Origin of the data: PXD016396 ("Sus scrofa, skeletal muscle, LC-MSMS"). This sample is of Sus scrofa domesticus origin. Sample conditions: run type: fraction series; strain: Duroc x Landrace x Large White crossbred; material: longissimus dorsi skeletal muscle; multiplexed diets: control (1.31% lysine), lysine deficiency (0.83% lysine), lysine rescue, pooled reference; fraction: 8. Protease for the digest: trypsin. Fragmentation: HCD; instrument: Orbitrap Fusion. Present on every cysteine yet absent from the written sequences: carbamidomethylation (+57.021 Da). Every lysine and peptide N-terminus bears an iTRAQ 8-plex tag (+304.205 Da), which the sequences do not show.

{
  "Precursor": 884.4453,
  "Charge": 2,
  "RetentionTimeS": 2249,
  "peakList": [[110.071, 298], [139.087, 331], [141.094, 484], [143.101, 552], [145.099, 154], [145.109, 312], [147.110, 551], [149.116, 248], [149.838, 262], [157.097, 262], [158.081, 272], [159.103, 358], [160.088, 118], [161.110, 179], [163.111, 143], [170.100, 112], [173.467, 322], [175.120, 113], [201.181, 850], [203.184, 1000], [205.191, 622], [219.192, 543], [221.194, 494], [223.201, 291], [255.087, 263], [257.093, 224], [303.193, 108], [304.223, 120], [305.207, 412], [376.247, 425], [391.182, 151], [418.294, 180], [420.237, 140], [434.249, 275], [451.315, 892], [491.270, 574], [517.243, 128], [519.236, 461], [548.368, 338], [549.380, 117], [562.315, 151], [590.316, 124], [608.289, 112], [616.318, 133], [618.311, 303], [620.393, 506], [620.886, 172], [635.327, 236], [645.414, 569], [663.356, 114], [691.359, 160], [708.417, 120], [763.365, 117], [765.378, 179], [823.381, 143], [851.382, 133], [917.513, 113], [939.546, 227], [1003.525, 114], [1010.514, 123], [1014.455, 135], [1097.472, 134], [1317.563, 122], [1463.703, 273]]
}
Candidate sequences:
  ADAECYTAMK | 99%
Modifications: only the fixed ones
Chemical formula: C61[13C]14H122N18[15N]2O24S2
Mass error: -1.8 ppm
Backbone bonds with an ion: 7 of 9
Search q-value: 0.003
Source protein: Erlin (ERLIN2, A0A5G2QQ72)
Taxon: Sus scrofa
Matched peaks: 376.25: b1, 451.32: y1, 491.27: b2, 562.32: b3, 663.36: a4, 691.36: b4, 823.38: a5, 851.38: b5, 917.51: y5, 1014.46: b6, 1097.47: b7-H2O, 1317.56: b9